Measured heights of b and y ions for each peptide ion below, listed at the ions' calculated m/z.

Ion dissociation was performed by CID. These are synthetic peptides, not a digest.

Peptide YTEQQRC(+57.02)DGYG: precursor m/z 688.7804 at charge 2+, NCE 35
[239.103, 126] y2;[265.118, 129] b2;[296.124, 59] y3;[394.161, 16] b3
[411.151, 206] y4;[428.174, 19] y7++;[522.219, 146] b4;[541.222, 181] b8++
[556.725, 260] y9++;[569.733, 234] b9++;[571.182, 339] y5;[607.249, 194] y10++
[650.278, 173] b5;[651.264, 999] b10++;[727.283, 509] y6;[806.379, 379] b6
[855.341, 408] y7;[966.410, 500] b7;[983.400, 319] y8;[1081.437, 170] b8
[1112.443, 274] y9;[1138.458, 310] b9;[1213.490, 14] y10

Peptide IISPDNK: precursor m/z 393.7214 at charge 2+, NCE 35
[147.113, 1] y1;[227.175, 327] b2;[237.121, 1] y4++;[261.156, 54] y2
[280.637, 8] y5++;[314.207, 50] b3;[337.179, 3] y6++;[376.183, 15] y3
[411.260, 1] b4;[473.235, 68] y4;[526.287, 37] b5;[560.267, 999] y5
[640.330, 2] b6;[673.352, 27] y6

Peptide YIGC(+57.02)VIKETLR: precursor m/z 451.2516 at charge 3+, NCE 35
[144.605, 1] y2++;[175.119, 5] y1;[195.129, 1] y3++;[277.155, 272] b2
[288.203, 5] y2;[323.698, 20] y5++;[334.176, 5] b3;[380.240, 7] y6++
[389.251, 12] y3;[417.731, 3] b7++;[429.774, 19] y7++;[482.252, 3] b8++
[494.207, 3] b4;[509.789, 8] y8++;[518.293, 31] y4;[538.300, 999] y9++
[589.318, 2] b10++;[593.275, 7] b5;[594.842, 310] y10++;[646.388, 17] y5
[706.359, 12] b6;[759.472, 12] y6;[834.454, 1] b7;[858.541, 4] y7
[963.497, 1] b8;[1064.544, 1] b9

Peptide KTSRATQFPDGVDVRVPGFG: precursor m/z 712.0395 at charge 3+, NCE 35
[223.108, 44] y2;[230.150, 26] b2;[237.145, 14] b4++;[280.129, 23] y3
[317.182, 8] b3;[323.188, 55] b6++;[366.214, 40] y7++;[377.182, 252] y4
[387.217, 61] b7++;[460.751, 334] b8++;[473.261, 71] y9++;[473.283, 71] b4
[476.250, 80] y5;[509.277, 155] b9++;[544.320, 74] b5;[559.285, 60] y11++
[566.791, 735] b10++;[595.302, 174] b11++;[607.812, 737] y12++;[632.352, 328] y6
[644.836, 518] b12++;[681.346, 456] y13++;[702.349, 671] b13++;[731.420, 660] y7
[745.375, 31] y14++;[751.884, 107] b14++;[773.426, 241] b7;[829.934, 235] b15++
[831.418, 59] y16++;[846.447, 718] y8;[879.468, 706] b16++;[909.468, 49] y17++
[920.495, 703] b8;[945.515, 138] y9;[952.984, 180] y18++;[956.505, 317] b18++
[1002.537, 588] y10;[1003.508, 999] y19++;[1017.548, 18] b9;[1030.040, 24] b19++
[1117.564, 154] y11;[1132.575, 43] b10;[1189.596, 17] b11;[1214.616, 343] y12
[1288.664, 5] b12;[1361.685, 20] y13;[1403.691, 30] b13

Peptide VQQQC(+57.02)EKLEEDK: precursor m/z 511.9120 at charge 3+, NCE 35
[147.113, 4] y1;[228.134, 111] b2;[262.140, 67] y2;[317.158, 3] y5++
[356.193, 21] b3;[381.206, 13] y6++;[391.182, 11] y3;[445.727, 10] y7++
[451.213, 2] b7++;[484.251, 9] b4;[520.225, 10] y4;[525.742, 32] y8++
[572.277, 25] b9++;[589.772, 92] y9++;[633.309, 27] y5;[636.798, 73] b10++
[653.801, 999] y10++;[694.312, 33] b11++;[717.830, 182] y11++;[761.404, 10] y6
[773.325, 12] b6;[890.447, 1] y7;[901.420, 3] b7;[1014.504, 1] b8
[1050.477, 4] y8;[1143.546, 4] b9;[1178.536, 2] y9;[1272.589, 1] b10

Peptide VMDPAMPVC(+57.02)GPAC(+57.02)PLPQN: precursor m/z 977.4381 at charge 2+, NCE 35
[346.143, 6] b3;[358.172, 80] y3;[443.196, 1] b4;[471.256, 3] y4
[514.233, 60] b5;[568.309, 48] y5;[645.273, 709] b6;[728.340, 71] y6
[742.326, 11] b7;[799.377, 5] y7;[841.395, 73] b8;[896.429, 39] y8
[953.451, 126] y9;[1001.425, 106] b9;[1058.447, 24] b10;[1113.482, 91] y10
[1155.500, 2] b11;[1226.537, 56] b12;[1309.603, 999] y12;[1386.567, 71] b13
[1440.643, 47] y13;[1483.620, 2] b14;[1596.704, 167] b15;[1608.733, 6] y15
[1693.757, 1] b16;[1821.815, 1] b17

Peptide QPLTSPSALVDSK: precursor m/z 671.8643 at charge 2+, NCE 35
[226.119, 6] b2;[234.145, 64] y2;[339.203, 13] b3;[349.172, 142] y3
[360.200, 1] y7++;[408.727, 30] y8++;[440.250, 14] b4;[448.240, 141] y4
[452.243, 21] y9++;[502.767, 17] y10++;[527.282, 13] b5;[559.309, 115] y11++
[561.324, 88] y5;[607.835, 20] y12++;[624.335, 9] b6;[632.361, 63] y6
[711.367, 1] b7;[719.393, 27] y7;[782.404, 10] b8;[816.446, 999] y8
[895.488, 3] b9;[903.478, 422] y9;[994.557, 11] b10;[1004.526, 113] y10
[1109.584, 21] b11;[1117.610, 39] y11;[1196.616, 12] b12;[1214.663, 4] y12

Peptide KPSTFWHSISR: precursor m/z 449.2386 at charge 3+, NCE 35
[157.097, 1] b3++;[175.119, 5] y1;[188.121, 1] y3++;[226.155, 14] b2
[231.637, 1] y4++;[262.151, 14] y2;[300.167, 71] y5++;[374.195, 12] b6++
[375.235, 58] y3;[393.206, 14] y6++;[414.235, 6] b4;[442.724, 60] b7++
[462.267, 242] y4;[466.741, 11] y7++;[486.240, 40] b8++;[517.264, 42] y8++
[542.782, 6] b9++;[560.780, 173] y9++;[561.303, 173] b5;[586.298, 5] b10++
[599.326, 72] y5;[609.307, 999] y10++;[747.382, 33] b6;[785.405, 26] y6
[884.441, 1] b7;[932.474, 8] y7;[1033.521, 4] y8;[1120.553, 1] y9

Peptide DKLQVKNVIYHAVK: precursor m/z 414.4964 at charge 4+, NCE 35
[123.594, 1] y2++;[147.113, 96] y1;[152.097, 3] y4+++;[159.113, 8] y3++
[179.110, 2] b3++;[227.642, 199] y4++;[238.150, 5] b6+++;[243.140, 25] b4++
[244.129, 69] b2;[244.146, 69] y6+++;[246.181, 56] y2;[276.164, 8] b7+++
[277.169, 9] y7+++;[292.674, 2] b5++;[309.174, 187] y5++;[309.187, 187] b8+++
[315.184, 26] y8+++;[317.218, 320] y3;[346.882, 16] b9+++;[357.213, 60] b3
[357.882, 101] y9+++;[365.716, 93] y6++;[390.905, 108] y10+++;[413.743, 1] b7++
[433.591, 46] y11+++;[454.277, 431] y4;[463.277, 455] b8++;[470.602, 237] b12+++
[471.286, 706] y12+++;[472.272, 999] y8++;[485.272, 102] b4;[519.819, 117] b9++
[536.319, 96] y9++;[584.340, 237] b5;[585.853, 176] y10++;[601.351, 201] b10++
[617.341, 597] y5;[649.883, 35] y11++;[669.880, 92] b11++;[705.399, 103] b12++
[706.425, 40] y12++;[712.435, 57] b6;[730.425, 191] y6;[754.933, 2] b13++
[770.472, 1] y13++;[826.478, 16] b7;[829.493, 18] y7;[925.547, 18] b8
[943.536, 20] y8;[1038.631, 7] b9;[1071.631, 2] y9

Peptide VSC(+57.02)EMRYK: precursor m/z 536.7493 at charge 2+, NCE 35
[187.108, 36] b2;[299.163, 5] y4++;[310.176, 44] y2;[347.138, 18] b3
[382.165, 7] b6++;[443.699, 746] y6++;[463.697, 15] b7++;[466.277, 96] y3
[476.181, 54] b4;[487.215, 999] y7++;[597.318, 243] y4;[607.221, 17] b5
[726.360, 227] y5;[763.323, 110] b6;[886.391, 250] y6;[926.386, 115] b7
[973.423, 97] y7

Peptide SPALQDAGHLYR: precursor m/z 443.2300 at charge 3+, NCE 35
[175.119, 6] y1;[185.092, 92] b2;[226.137, 3] y3++;[256.129, 79] b3
[294.666, 44] y4++;[323.177, 21] y5++;[338.182, 28] y2;[358.696, 331] y6++
[369.213, 49] b4;[416.209, 82] y7++;[439.212, 1] b9++;[451.266, 39] y3
[480.238, 172] y8++;[495.754, 4] b10++;[497.272, 11] b5;[536.780, 250] y9++
[572.299, 999] y10++;[577.285, 11] b11++;[588.325, 11] y4;[612.299, 93] b6
[620.825, 64] y11++;[645.347, 20] y5;[683.336, 2] b7;[716.384, 20] y6
[740.357, 6] b8;[831.411, 22] y7;[877.416, 1] b9;[959.469, 6] y8

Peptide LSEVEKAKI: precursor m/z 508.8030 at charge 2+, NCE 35
[201.123, 133] b2;[230.168, 2] y4++;[260.197, 67] y2;[330.166, 92] b3
[331.234, 65] y3;[343.690, 22] b6++;[344.224, 19] y6++;[379.208, 6] b7++
[408.745, 349] y7++;[429.234, 70] b4;[443.256, 434] b8++;[452.261, 999] y8++
[459.329, 168] y4;[558.277, 65] b5;[588.372, 311] y5;[686.372, 85] b6
[687.440, 304] y6;[757.409, 161] b7;[816.483, 275] y7;[885.504, 101] b8
[903.515, 183] y8

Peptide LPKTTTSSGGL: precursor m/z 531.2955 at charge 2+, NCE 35
[189.123, 80] y2;[211.144, 43] b2;[246.145, 56] y3;[271.171, 9] b5++
[333.177, 85] y4;[339.239, 80] b3;[365.211, 3] b7++;[408.727, 14] b8++
[420.209, 117] y5;[426.227, 19] y9++;[437.237, 20] b9++;[440.287, 49] b4
[465.748, 159] b10++;[474.753, 999] y10++;[521.257, 115] y6;[541.334, 60] b5
[622.304, 38] y7;[642.382, 137] b6;[723.352, 99] y8;[729.414, 150] b7
[816.446, 150] b8;[851.447, 190] y9;[873.468, 130] b9;[930.489, 128] b10
[948.500, 182] y10